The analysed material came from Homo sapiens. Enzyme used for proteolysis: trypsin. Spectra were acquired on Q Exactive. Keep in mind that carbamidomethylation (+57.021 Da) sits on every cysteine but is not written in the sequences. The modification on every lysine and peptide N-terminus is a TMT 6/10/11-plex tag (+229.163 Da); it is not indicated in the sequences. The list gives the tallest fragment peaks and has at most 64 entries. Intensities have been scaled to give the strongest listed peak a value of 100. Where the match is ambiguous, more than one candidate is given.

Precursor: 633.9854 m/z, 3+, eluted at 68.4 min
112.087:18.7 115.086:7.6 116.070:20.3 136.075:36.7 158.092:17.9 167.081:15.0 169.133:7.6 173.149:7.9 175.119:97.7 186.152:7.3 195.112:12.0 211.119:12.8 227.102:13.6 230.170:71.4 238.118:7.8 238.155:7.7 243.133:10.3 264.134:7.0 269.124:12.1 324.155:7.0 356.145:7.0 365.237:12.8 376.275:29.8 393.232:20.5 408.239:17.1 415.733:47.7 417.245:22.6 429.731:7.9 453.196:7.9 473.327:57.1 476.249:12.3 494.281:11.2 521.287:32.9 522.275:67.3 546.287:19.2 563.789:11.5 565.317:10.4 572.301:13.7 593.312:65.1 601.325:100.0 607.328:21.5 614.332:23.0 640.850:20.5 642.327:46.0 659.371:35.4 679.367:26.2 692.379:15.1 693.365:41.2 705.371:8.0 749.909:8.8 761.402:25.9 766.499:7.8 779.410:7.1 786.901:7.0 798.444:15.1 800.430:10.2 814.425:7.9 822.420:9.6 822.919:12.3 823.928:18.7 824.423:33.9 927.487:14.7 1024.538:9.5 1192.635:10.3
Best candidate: YEAVS[+79.9663]PERLELER 0.99
Modified residues: phosphorylation on S5
Theoretical neutral mass: 1898.9342 Da
Precursor error: +0.1 ppm
Share of listed intensity explained: 61%
Bonds covered: 10 of 12
Source protein: Mastermind-like protein 1 (MAML1, Q92585)
Position in protein: 41-53
Neutral mass: 1898.934 Da
Peaks accounted for: 112.087 imm. R-NH3; 136.075 imm. Y; 158.092 y1-NH3+; 175.119 y1+; 227.102 internal PE; 230.170 whole tag; 243.133 internal LE; 365.237 a1+; 393.232 b1+; 408.239 y6++; 417.245 y3+; 494.281 a2+; 521.287 y8++; 522.275 b2+; 546.287 y4+; 565.317 a3+; 572.301 b8-H3PO4++; 593.312 b3+; 601.325 parent-H3PO4+++; 640.850 y11-H3PO4++; 659.371 y5+; 692.379 b4+; 693.365 b10-H3PO4++; 705.371 y12-H3PO4++; 749.909 b11-H3PO4++; 761.402 b5-H3PO4+; 798.444 y6-NH3+; 814.425 b12-H3PO4++; 927.487 y7-NH3+; 1024.538 y8-NH3+